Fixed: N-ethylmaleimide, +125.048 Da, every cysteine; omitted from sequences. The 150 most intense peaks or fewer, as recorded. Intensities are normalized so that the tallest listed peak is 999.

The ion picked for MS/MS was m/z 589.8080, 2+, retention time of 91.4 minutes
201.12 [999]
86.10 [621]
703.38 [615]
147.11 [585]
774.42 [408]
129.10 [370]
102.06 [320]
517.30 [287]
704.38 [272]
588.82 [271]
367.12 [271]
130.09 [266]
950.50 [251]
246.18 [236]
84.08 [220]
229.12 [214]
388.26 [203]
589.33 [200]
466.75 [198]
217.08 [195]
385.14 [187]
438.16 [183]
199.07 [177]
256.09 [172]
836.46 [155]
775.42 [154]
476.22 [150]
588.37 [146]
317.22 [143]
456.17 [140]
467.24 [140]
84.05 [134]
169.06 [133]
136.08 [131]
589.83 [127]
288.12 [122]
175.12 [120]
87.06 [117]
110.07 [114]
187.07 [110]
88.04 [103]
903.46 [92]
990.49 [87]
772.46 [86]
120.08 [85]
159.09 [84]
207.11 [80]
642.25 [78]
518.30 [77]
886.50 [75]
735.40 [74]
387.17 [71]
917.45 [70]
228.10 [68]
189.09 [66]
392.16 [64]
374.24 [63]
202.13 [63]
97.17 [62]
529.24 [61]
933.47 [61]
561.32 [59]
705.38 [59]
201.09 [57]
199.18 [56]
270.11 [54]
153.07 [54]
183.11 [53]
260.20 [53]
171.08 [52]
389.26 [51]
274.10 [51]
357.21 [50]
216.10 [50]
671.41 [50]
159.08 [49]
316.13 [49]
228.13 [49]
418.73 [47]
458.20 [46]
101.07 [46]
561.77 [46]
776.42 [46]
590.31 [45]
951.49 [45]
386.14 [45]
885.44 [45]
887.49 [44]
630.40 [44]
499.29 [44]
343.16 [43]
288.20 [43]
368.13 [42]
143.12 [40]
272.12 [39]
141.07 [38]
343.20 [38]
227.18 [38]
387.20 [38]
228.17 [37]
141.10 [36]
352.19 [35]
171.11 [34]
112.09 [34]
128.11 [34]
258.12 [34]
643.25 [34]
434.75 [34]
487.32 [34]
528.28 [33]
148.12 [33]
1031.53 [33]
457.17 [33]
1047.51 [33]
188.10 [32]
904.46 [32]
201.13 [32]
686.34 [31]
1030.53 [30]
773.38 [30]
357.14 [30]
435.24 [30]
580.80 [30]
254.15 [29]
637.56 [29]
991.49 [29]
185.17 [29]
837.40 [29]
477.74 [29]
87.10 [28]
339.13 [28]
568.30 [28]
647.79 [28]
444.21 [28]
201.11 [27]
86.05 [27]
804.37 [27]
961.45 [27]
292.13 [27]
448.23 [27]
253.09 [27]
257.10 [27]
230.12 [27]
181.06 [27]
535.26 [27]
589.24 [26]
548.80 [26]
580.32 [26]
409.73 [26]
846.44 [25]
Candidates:
1. DLNTM[Oxidation]TLQVK (prob. 0.99)
PTMs: oxidation on M5
Calculated mass: 1177.6013 Da
Precursor mass error: +0.1 ppm
Explained intensity: 38%
Cleavages seen: 7 of 9
Peak labels:
201.12 → a2
86.10 → imm. L/I
147.11 → y1
129.10 → y1-H2O
130.09 → y1-NH3
950.50 → y8
246.18 → y2
84.08 → imm. K-NH3
229.12 → b2
466.75 → y8-H2O^2
836.46 → y7
467.24 → y8-NH3^2
84.05 → imm. Q-NH3
87.06 → imm. N
88.04 → a1
772.46 → y7-CH4SO
886.50 → y8-CH4SO
735.40 → y6
374.24 → y3
202.13 → a2 13C
933.47 → y8-NH3
357.21 → y3-NH3
671.41 → y6-CH4SO
418.73 → y7^2
101.07 → imm. Q
343.16 → b3
343.20 → int. TLQ
228.17 → y2-H2O
487.32 → y4
148.12 → y1 13C
580.80 → p-H2O^2
87.10 → imm. L/I 13C
444.21 → b4
230.12 → b2 13C
409.73 → y7-H2O^2
Probable co-eluting peptide: EGSEAWEAAVK/2 at m/z 588.78, with b2 187.07, b3 274.10, y3 317.22, y4 388.26, y5 517.30, y6 703.38, y7 774.42, y8 903.46, y9 990.49, y10 1047.51

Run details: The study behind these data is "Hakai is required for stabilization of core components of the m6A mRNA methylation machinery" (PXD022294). Organism(s): Drosophila melanogaster. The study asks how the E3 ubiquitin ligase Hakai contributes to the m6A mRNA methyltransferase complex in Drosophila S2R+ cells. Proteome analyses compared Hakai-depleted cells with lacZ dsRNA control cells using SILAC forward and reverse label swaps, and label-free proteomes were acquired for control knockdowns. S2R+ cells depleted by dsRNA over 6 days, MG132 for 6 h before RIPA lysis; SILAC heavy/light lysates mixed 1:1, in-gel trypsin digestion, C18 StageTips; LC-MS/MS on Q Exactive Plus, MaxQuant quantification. Experimental condition: strain: S2R+; material: cells; genotype: control knockdown (lacZ dsRNA). The digestion used trypsin. The instrument was Q Exactive Plus, and the fragmentation method was HCD.